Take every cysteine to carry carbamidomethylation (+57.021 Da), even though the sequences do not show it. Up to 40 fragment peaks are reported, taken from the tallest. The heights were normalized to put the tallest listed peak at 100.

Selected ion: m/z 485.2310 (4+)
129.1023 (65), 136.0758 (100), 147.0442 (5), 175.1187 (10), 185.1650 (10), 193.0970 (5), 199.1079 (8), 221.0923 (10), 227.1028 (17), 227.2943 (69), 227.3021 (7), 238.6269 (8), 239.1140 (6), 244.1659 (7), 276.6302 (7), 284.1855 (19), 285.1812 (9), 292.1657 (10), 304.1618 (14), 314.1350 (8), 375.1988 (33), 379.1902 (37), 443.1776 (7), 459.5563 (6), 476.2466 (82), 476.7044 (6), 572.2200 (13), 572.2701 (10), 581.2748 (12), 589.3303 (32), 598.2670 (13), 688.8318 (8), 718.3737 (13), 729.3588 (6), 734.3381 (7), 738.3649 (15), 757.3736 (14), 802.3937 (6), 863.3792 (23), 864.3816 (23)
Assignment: YGNQVSEHTLGTVHTHSA
ID confidence: 60%
Close rivals: anything else (confidence 40%)
Neutral mass: 1936.895 Da
Peak annotations:
129.1023 65 unknown
136.0758 100 Imm-Y
147.0442 5 unknown
175.1187 10 unknown
185.1650 10 unknown
193.0970 5 a2
199.1079 8 unknown
221.0923 10 b2
227.1028 17 unknown
227.2943 69 unknown
227.3021 7 unknown
238.6269 8 unknown
239.1140 6 unknown
244.1659 7 unknown
276.6302 7 y5²⁺
284.1855 19 unknown
285.1812 9 unknown
292.1657 10 unknown
304.1618 14 unknown
314.1350 8 unknown
375.1988 33 unknown
379.1902 37 unknown
443.1776 7 unknown
459.5563 6 y13³⁺
476.2466 82 unknown
476.7044 6 unknown
572.2200 13 unknown
572.2701 10 unknown
581.2748 12 unknown
589.3303 32 unknown
598.2670 13 unknown
688.8318 8 y13²⁺
718.3737 13 unknown
729.3588 6 y14-H2O²⁺
734.3381 7 unknown
738.3649 15 y14²⁺
757.3736 14 unknown
802.3937 6 y15²⁺
863.3792 23 unknown
864.3816 23 unknown

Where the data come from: Sampled organism(s): Homo sapiens. Proteolysis: trypsin. The measurements used Orbitrap Exploris 480 as the mass spectrometer and HCD for fragmentation.